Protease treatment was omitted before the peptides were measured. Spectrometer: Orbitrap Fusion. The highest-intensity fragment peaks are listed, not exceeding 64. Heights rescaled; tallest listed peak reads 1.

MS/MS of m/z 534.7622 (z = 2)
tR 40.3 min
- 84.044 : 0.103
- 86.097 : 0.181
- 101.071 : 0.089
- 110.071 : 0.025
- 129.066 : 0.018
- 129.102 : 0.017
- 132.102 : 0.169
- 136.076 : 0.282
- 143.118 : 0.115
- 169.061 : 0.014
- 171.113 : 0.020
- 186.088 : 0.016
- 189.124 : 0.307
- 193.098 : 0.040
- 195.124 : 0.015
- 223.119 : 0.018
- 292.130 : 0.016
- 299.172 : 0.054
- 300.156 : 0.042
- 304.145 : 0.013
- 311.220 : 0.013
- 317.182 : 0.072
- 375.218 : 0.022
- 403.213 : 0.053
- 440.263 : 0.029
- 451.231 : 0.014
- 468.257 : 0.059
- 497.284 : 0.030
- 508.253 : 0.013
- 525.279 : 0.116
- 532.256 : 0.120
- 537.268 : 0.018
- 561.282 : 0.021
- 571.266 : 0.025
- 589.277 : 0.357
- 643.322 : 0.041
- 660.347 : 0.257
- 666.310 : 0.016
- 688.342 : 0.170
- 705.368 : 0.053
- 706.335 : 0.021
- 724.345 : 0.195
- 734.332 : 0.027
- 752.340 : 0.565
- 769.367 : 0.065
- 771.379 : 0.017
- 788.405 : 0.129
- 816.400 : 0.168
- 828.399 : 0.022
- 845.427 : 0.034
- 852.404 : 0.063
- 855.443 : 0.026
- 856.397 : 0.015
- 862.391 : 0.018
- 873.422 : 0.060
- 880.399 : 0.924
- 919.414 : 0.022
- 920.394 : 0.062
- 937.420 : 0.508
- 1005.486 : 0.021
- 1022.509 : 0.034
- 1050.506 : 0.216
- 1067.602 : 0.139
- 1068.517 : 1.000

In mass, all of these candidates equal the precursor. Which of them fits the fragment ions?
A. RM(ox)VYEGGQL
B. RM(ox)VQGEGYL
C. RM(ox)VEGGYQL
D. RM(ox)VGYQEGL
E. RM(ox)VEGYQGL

RM(ox)VEGYQGL, choice E.

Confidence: secure, 99%
Peak assignments: 84.044: E-H2O immonium, 86.097: L/I immonium, 101.071: Q immonium, 132.102: y(1), 136.076: Y immonium, 171.113: y(2)-H2O, 186.088: int. QG, 189.124: y(2), 292.130: int. YQ, 299.172: y(3)-H2O, 300.156: y(3)-NH3, 304.145: b(2), 317.182: y(3), 375.218: a(3), 403.213: b(3), 468.257: b(4)-CH4SO, 525.279: b(5)-CH4SO, 532.256: b(4), 537.268: y(5), 561.282: a(5), 571.266: b(5)-H2O, 589.277: b(5), 666.310: y(6), 688.342: b(6)-CH4SO, 724.345: a(6), 734.332: b(6)-H2O, 752.340: b(6), 816.400: b(7)-CH4SO, 852.404: a(7), 862.391: b(7)-H2O, 873.422: b(8)-CH4SO, 880.399: b(7), 919.414: b(8)-H2O, 920.394: b(8)-NH3, 937.420: b(8), 1068.517: precursor